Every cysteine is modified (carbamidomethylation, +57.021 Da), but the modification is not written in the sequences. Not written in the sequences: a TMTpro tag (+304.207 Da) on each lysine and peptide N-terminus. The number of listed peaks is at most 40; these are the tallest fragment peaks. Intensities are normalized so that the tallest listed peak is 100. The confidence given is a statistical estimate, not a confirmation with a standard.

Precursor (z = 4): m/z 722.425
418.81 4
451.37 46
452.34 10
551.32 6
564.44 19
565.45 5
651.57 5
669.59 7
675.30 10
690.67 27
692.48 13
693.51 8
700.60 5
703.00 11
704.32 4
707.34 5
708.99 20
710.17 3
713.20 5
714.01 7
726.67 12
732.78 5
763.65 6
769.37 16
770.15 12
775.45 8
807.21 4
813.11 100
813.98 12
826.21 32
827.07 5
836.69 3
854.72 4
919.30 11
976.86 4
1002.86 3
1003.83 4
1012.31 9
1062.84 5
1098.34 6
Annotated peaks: y1 (451.37); y2 (564.44); y3 (692.48); y4 (763.65); y12++ (775.45); b2 (836.69); b2++ (418.81); b6++ (669.59); b7++ (713.20); b8++ (769.37); b9++ (826.21); b10++ (854.72); b11++ (919.30); b12++ (976.86); b13++ (1012.31); b15++ (1098.34); y1 isotope (452.34); y2 isotope (565.45); y3 isotope (693.51)
Leading candidate: KVPEFQSLIGEDATAQLK
Certainty: 99%
Modifications: only the fixed ones; Elemental formula: C112[13C]21H219N25[15N]6O38; Intensity explained: 45%; Bond coverage: 13 of 17; Taxon: Rattus norvegicus; Order taken from the database: K1-V2, P3-Q6

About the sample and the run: Sample origin: Rattus norvegicus. Recorded for this sample: material: neurointermediate lobe of pituitary; strain: Sprague Dawley; fraction: 12. Digestion: trypsin. The instrument in this experiment was Orbitrap Fusion Lumos; ions were fragmented by CID. Low-resolution MS/MS; allow 0.5 m/z on fragment masses.